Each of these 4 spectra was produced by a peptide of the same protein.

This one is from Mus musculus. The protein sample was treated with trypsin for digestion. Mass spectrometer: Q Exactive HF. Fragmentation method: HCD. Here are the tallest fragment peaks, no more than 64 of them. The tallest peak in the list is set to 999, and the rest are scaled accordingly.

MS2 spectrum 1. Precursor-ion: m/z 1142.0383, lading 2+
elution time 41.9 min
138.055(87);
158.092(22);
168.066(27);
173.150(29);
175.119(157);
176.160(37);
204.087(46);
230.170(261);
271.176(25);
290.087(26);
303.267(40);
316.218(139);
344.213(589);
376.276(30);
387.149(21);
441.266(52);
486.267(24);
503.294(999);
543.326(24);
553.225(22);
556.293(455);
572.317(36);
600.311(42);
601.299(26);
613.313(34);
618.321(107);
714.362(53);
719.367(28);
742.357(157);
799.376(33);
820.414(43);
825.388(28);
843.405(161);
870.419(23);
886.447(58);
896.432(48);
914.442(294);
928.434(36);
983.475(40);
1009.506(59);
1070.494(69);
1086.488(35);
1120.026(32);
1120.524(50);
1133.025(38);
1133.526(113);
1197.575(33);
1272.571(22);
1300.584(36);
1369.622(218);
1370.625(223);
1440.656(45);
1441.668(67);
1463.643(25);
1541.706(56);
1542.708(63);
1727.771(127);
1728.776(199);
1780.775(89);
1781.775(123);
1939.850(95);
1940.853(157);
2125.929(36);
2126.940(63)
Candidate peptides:
1. (tmt)-NPDGETAPWCYTTDSQLR, probability 0.99
Labelled peaks:
ion	m/z
y1	175.119
y4	503.294
y5	618.321
y6	719.367
y7	820.414
y8	983.475
y9	1086.488
y10	1272.571
y11	1369.622
y12	1440.656
y13	1541.706
y15	1727.771
y17	1939.850
b1	344.213
b2	441.266
b3	556.293
b4	613.313
b5	742.357
b6	843.405
b7	914.442
b9	1197.575
b10	1300.584
b11	1463.643
b14	1780.775
y1-NH3	158.092
y2-NH3	271.176
y4-NH3	486.267
y5-H2O	600.311
y5-NH3	601.299
b6-H2O	825.388
b7-H2O	896.432
a1	316.218
a5	714.362
a7	886.447
parent-H2O^2+	1133.025
parent-NH3^2+	1133.526
int. PWC	387.149
tag ion	230.170
y11 isotope	1370.625
y12 isotope	1441.668
y13 isotope	1542.708
y15 isotope	1728.776
b14 isotope	1781.775
y17 isotope	1940.853

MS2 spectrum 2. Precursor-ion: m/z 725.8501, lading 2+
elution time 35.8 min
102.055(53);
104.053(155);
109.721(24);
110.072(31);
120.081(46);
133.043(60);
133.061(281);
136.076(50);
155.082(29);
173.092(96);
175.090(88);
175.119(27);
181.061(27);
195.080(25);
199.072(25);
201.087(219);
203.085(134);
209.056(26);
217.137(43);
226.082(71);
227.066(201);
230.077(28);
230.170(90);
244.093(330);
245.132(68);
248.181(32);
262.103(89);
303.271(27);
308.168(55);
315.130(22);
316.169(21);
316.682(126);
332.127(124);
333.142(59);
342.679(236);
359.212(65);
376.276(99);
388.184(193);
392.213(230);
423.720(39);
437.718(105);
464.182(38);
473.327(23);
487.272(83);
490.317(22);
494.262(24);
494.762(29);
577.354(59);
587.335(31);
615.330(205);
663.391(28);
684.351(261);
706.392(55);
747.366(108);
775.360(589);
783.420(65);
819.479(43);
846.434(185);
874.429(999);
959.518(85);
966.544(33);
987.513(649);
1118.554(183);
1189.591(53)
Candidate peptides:
1. (tmt)-EQQC(cam)VIMAEN, probability 0.99
Labelled peaks:
ion	m/z
y1	133.061
y2	262.103
y3	333.142
y4	464.182
b1	359.212
b2	487.272
b3	615.330
b4	775.360
b5	874.429
b6	987.513
b7	1118.554
b8	1189.591
y2-H2O	244.093
y3-H2O	315.130
a3	587.335
a4	747.366
a5	846.434
a6	959.518
int. AE-CO	173.092
int. MA-CO	175.090
int. AE	201.087
int. MA	203.085
int. IM-CO	217.137
int. IM	245.132
int. IMA	316.169
int. MAE	332.127
imm E	102.055
imm M	104.053
imm C(cam)	133.043
tag ion	230.170

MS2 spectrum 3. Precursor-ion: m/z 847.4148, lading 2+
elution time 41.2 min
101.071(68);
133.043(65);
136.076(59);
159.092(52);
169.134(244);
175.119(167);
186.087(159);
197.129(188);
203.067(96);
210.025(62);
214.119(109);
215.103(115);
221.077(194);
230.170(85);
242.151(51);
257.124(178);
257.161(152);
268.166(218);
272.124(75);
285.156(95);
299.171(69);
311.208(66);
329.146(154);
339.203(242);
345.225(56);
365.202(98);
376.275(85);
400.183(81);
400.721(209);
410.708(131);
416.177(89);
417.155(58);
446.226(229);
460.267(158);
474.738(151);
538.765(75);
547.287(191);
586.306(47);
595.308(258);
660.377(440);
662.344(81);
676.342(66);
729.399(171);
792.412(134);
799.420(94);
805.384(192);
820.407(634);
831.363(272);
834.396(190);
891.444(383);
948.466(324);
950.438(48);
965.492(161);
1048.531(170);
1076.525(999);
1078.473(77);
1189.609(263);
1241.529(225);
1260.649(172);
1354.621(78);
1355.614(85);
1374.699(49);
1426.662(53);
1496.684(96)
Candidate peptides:
1. (tmt)-STELC(cam)AGQLAGGVDS, probability 0.99
Labelled peaks:
ion	m/z
y2	221.077
b3	547.287
b4	660.377
b5	820.407
b6	891.444
b7	948.466
b8	1076.525
b9	1189.609
b10	1260.649
b12	1374.699
y2-H2O	203.067
y5-H2O	416.177
a5	792.412
a8	1048.531
int. AGG	186.087
int. GGV	214.119
int. LAG	242.151
int. AGQ	257.124
int. GVD	272.124
int. AGGV	285.156
int. GQL	299.171
int. GGVD	329.146
int. C(cam)AGQ	417.155
imm Q	101.071
imm C(cam)	133.043
tag ion	230.170

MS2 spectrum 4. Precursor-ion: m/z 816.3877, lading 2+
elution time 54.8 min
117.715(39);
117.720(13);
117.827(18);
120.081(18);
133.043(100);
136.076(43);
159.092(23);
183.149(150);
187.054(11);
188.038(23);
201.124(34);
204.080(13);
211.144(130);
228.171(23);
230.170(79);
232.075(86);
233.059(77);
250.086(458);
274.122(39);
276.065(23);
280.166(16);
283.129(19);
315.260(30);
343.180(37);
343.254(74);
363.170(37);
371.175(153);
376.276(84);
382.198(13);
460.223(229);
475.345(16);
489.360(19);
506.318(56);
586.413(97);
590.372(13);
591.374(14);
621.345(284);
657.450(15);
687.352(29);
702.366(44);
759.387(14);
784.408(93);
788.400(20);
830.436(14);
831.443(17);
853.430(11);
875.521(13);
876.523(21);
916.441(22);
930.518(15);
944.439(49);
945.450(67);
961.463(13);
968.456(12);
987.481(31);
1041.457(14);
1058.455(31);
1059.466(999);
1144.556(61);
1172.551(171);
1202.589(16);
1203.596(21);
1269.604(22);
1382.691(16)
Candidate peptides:
1. (tmt)-LYDYC(cam)DIPLC(cam)A, probability 0.99
Labelled peaks:
ion	m/z
y2	250.086
y3	363.170
y4	460.223
b1	343.254
b2	506.318
b3	621.345
b4	784.408
b5	944.439
b6	1059.466
b7	1172.551
b8	1269.604
b9	1382.691
y2-H2O	232.075
b6-H2O	1041.457
a1	315.260
a5	916.441
a7	1144.556
int. IP-CO	183.149
int. IP	211.144
int. LC(cam)	274.122
int. C(cam)D	276.065
int. PLC(cam)	371.175
imm C(cam)	133.043
imm Y	136.076
tag ion	230.170

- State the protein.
  Plasminogen (Plg, P20918).

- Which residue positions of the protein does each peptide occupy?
  EQQCVIMAEN (70-79), NPDGETAPWCYTTDSQLR (326-343), LYDYCDIPLCA (551-561), STELCAGQLAGGVDS (743-757).

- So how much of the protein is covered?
  They cover 54 of 812 residues (7%).